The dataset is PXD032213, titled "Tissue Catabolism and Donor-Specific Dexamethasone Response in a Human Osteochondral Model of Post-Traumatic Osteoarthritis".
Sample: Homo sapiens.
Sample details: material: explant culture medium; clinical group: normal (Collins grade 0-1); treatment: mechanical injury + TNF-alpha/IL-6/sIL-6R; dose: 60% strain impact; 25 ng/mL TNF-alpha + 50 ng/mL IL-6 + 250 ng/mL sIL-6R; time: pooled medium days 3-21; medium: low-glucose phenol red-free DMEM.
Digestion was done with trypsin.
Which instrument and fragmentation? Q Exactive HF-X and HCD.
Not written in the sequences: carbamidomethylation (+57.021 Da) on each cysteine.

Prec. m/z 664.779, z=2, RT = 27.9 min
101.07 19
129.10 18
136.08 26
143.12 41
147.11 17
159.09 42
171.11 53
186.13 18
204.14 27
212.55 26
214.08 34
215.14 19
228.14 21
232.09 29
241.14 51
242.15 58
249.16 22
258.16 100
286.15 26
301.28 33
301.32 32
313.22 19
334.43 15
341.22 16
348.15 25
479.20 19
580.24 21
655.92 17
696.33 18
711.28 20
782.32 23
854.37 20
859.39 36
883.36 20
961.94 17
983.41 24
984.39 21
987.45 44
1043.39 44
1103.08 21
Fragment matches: y_1-H2O at 129.10 | y_1 at 147.11 | Imm-W at 159.09 | y_2 at 204.14 | a_2 at 258.16 | b_2 at 286.15 | y_4 at 479.20 | y_5 at 580.24 | y_6 at 711.28 | y_7 at 782.32 | y_8 at 883.36 | y_9 at 1043.39
Leading candidate: WVCTAMTCDGK
Probability: 0.99
Molecular formula: C54H85N15O18S3; Calculated monoisotopic mass: 1327.5359 Da; Explained intensity: 33%; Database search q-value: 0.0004; From protein: Follistatin-related protein 1 (FSTL1, Q12841); Taxon: Homo sapiens; Measured neutral mass: 1327.543 Da; Termini: one end was not made by the enzyme; Order not shown by the fragments: W1-V2, C8-D9